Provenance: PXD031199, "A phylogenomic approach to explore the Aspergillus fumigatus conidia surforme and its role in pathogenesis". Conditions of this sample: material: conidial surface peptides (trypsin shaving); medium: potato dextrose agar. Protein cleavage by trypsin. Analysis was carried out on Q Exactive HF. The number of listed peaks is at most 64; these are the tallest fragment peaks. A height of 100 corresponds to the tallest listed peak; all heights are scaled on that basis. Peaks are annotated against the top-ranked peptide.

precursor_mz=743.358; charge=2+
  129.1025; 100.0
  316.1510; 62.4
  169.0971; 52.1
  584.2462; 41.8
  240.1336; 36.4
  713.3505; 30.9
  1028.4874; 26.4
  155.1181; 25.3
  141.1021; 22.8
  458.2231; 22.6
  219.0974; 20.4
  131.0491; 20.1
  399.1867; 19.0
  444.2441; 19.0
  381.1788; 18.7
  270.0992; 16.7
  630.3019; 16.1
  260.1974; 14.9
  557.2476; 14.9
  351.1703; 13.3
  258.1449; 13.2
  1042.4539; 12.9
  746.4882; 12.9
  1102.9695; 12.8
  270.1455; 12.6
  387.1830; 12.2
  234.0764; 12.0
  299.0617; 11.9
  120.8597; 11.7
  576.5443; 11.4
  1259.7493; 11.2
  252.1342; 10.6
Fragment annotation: y3 (316.1510), b2-H2O (240.1336), y10 (1028.4874), b4 (458.2231), y2 (219.0974), int. PATE (399.1867), y4 (444.2441), y6 (630.3019), b2 (258.1449), b10 (1042.4539), int. PAT (270.1455), b3 (387.1830), int. PAT-H2O (252.1342)
Ranking: {"KEEAPATEGEKPAE": "secure"}
Modifications: none | Formula: C62H100N16O26 | Precursor neutral mass: 1484.701 Da